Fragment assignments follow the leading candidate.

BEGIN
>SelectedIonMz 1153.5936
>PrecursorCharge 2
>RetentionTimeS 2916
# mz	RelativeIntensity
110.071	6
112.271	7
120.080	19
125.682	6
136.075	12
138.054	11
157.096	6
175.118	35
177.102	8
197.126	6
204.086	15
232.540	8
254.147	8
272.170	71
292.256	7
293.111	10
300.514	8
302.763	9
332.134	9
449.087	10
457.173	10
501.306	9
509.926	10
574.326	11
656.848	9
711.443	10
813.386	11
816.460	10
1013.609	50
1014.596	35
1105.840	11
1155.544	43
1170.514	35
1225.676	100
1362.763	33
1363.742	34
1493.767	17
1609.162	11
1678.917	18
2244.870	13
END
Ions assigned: 110.071: imm H; 175.118: y1; 501.306: y4; 1013.609: y10; 1225.676: y12; 1362.763: y13; 1493.767: y14
Possible sequences:
#1 NDLDAVALMHPDGSAVVVVLNR at M+1	0.90
Explained intensity: 33%
Backbone bonds with an ion: 6 of 21
From protein: Lysosomal acid glucosylceramidase (GBA1, P04062)
Taxon: Homo sapiens
Precursor neutral mass: 2305.173 Da (M+1 peak)

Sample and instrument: Sample organism: Homo sapiens. The proteins underwent trypsin digestion. MS2 fragmentation method: HCD.